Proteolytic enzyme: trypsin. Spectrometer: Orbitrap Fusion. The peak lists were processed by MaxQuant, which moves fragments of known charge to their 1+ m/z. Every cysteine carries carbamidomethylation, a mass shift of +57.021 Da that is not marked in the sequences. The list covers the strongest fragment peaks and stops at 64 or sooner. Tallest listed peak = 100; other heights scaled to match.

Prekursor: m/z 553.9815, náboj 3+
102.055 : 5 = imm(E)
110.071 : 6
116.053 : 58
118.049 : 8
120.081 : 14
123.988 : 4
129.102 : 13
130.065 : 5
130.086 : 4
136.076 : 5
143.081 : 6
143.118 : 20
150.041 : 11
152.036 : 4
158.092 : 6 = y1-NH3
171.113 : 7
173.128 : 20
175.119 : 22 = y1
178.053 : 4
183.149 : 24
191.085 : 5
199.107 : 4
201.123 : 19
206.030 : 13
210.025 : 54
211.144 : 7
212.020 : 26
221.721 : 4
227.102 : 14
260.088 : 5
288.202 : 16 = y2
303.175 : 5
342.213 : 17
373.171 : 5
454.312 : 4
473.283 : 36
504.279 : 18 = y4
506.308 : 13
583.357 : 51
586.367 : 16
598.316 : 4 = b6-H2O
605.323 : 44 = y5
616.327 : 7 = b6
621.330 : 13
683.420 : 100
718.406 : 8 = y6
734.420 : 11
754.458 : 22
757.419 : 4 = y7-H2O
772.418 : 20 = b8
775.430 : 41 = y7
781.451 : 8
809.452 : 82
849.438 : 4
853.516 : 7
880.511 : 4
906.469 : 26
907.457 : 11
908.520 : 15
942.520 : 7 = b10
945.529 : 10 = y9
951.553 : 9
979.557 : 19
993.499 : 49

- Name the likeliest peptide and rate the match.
  KITADSVGLGLTSELR, confident